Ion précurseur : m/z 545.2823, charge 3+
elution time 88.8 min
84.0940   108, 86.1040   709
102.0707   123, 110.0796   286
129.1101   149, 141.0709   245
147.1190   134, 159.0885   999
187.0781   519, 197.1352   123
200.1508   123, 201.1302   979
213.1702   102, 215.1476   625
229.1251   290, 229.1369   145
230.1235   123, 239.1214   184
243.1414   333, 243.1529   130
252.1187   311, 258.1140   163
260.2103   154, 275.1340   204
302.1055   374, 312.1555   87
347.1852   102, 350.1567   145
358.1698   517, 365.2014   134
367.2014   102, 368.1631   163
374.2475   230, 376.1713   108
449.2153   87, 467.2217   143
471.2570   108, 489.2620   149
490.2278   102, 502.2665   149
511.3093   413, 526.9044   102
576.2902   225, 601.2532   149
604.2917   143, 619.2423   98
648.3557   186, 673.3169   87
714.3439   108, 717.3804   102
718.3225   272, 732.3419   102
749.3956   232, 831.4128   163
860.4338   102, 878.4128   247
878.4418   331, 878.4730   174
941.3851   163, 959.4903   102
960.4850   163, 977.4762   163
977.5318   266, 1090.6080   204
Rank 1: DADIEIVETHHNLK (confidence 90%)
Modified residues: none
Precursor mass error: +8.8 ppm
Explained intensity: 12%
Protein match: 4-hydroxy-tetrahydrodipicolinate reductase (dapB, Q9ZLW6)
Measured neutral mass: 1632.825 Da
Order not fixed by the main ion series: D1-E5, H10-K14
Explained peaks: 648.3557 y5+ | 749.3956 y6+ | 878.4418 y7+ | 977.5318 y8+ | 489.2620 y8++ | 1090.6080 y9+ | 860.4338 y7-H2O+ | 959.4903 y8-H2O+ | 960.4850 y8-NH3+

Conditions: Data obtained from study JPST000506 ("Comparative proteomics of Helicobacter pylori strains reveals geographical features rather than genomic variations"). Sample details: organism: Helicobacter pylori. The sample was digested using trypsin.